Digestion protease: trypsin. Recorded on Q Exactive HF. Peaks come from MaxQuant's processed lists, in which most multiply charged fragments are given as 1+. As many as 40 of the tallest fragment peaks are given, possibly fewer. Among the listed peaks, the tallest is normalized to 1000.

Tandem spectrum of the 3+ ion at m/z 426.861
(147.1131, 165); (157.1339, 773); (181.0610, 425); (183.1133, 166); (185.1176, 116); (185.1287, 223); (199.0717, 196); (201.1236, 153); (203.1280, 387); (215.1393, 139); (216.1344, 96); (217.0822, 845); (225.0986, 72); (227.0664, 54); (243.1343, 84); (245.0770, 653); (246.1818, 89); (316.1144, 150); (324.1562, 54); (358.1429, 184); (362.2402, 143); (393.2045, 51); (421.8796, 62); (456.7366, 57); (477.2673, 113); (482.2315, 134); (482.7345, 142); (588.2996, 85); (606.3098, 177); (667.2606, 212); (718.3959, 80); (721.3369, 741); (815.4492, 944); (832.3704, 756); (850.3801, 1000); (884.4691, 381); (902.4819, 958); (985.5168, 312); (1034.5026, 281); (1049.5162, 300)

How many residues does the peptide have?
11 residues in total.

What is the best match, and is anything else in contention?
DEALEDEDSKK, 0.99

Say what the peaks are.
y1 (147.1131), AL-CO internal (157.1339), AL internal (185.1287), LE-CO internal (215.1393), SK internal (216.1344), a2 (217.0822), b2-H2O (227.0664), LE internal (243.1343), b2 (245.0770), b3 (316.1144), y3 (362.2402), y4 (477.2673), y8++ (482.2315), y8++ M+1 (482.7345), y5-H2O (588.2996), y5 (606.3098), y6 (721.3369), y7-H2O (832.3704), y7 (850.3801), y9 (1034.5026)

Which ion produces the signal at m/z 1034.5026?
The m/z 1034.5026 peak is y9, meaning the last 9 residues (ALEDEDSKK), charge 1+.